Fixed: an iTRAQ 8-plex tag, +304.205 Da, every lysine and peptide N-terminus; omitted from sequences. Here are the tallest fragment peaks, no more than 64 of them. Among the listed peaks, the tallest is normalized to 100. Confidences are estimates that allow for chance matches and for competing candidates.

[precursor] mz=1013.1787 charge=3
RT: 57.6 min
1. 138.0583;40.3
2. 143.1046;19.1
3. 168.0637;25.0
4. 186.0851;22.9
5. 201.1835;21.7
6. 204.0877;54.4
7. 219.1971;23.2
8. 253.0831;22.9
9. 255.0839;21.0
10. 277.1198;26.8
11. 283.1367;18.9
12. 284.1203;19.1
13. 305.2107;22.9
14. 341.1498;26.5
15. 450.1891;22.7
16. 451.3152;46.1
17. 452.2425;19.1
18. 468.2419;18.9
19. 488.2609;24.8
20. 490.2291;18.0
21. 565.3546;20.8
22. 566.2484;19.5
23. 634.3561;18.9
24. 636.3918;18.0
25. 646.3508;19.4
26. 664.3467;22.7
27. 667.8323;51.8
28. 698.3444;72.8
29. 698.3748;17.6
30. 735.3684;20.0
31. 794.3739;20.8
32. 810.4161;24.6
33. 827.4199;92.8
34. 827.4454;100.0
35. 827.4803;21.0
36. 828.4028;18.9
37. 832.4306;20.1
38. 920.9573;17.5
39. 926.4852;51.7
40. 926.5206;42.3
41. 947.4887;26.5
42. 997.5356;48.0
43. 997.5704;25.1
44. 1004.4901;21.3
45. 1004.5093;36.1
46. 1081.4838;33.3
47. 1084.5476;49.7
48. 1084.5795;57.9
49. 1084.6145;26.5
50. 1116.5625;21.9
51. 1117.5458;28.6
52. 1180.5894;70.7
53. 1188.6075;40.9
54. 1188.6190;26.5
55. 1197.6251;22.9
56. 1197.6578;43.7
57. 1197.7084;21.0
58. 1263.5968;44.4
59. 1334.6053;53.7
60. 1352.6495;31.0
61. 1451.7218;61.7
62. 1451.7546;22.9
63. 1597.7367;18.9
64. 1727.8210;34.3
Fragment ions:
488.26  y4
827.45  y7
926.52  y8
997.54  y9
1084.58  y10
1197.66  y11
452.24  b1
698.34  b3
1081.48  b7
1352.65  b10
1451.72  b11
1727.82  b13
810.42  y7-NH3
634.36  b3-CH4SO
1116.56  b8-CH4SO
1263.60  b9-H2O
468.24  PLEQ internal
305.21  cleaved tag
Interpretation: M(ox)VM(ox)PGDNVTAVFELISAVPLEQGQR (almost certain)
Mods: oxidation on M1 and oxidation on M3 | Chemical formula: C125[13C]7H217N34[15N]O42S2 | Calculated monoisotopic mass: 3036.5567 Da | Matched intensity: 35% | Measured neutral mass: 3036.514 Da | Residues the ladder does not order: V2-M3, P4-N7, V8-A10, F12-E13, P19-E21, Q22-R25

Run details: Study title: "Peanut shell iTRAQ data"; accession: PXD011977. Source species: Arachis hypogaea. Experimental condition: run type: fraction series; material: shell; extract: high-pH reversed-phase peptide fraction; itraq channels: mixed treatment conditions. The peptides result from digestion with trypsin. Acquisition was done on TripleTOF 5600.